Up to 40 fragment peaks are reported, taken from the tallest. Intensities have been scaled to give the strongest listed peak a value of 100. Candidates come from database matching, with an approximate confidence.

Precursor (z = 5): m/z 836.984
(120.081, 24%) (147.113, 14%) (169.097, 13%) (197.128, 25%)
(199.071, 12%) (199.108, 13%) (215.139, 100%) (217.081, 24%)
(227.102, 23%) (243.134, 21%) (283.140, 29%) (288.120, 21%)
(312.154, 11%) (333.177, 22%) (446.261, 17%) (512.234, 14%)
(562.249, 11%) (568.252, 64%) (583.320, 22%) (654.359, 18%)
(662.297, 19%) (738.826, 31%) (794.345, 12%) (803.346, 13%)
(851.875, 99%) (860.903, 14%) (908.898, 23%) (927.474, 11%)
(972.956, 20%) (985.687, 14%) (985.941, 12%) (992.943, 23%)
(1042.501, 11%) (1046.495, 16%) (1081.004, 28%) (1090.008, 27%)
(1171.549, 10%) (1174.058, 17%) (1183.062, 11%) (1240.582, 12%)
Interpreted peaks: 147.113 (y(1) +K); 333.177 (y(3) +GE); 446.261 (y(4) +L); 583.320 (y(5) +H); 654.359 (y(6) +A); 927.474 (y(8) +C(cam)L); 1042.501 (y(9) +D); 1171.549 (y(10) +E); 738.826 (y(13) 2+ +SSM); 803.346 (y(14) 2+ +E); 851.875 (y(15) 2+ +P); 568.252 (y(15) 3+); 908.898 (y(16) 2+ +N); 992.943 (y(18) 2+ +PA); 662.297 (y(18) 3+); 243.134 (b(2) +EI); 1183.062 (b(22) 2+); 794.345 (y(14)-H2O 2+); 312.154 (b(3)-H2O); 512.234 (b(5)-H2O); 972.956 (b(18)-H2O 2+); 1046.495 (b(19)-H2O 2+); 1090.008 (b(20)-H2O 2+); 1174.058 (b(22)-H2O 2+); 215.139 (a(2)); 169.097 (int PA); 197.128 (int PV); 199.071 (int SE-H2O); 199.108 (int PE-CO); 217.081 (int SE); 227.102 (int PE); 283.140 (int PAN); 288.120 (int SEA); 120.081 (F immonium)
Putative peptide: EISEAFTSTGFDRHTSPVFSPANPESSMEDC(cam)LAHLGEK
Confidence in the match: 90%
PTMs: carbamidomethylation on C31; Chemical formula: C179H270N48O64S2; Matched intensity: 90%; Protein: Bcl-2-like protein 13 (BCL2L13, Q9BXK5); Organism: Homo sapiens; Residues the ladder does not order: E1-I2, S3-S20, P21-A22, S26-M28, C31-L32, G36-E37

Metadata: This one is from Homo sapiens. Recorded for this sample: material: colorectal tissue, microdissected cells (FFPE); clinical group: adenoma. Proteolytic enzyme: trypsin. Fragmentation mode: HCD.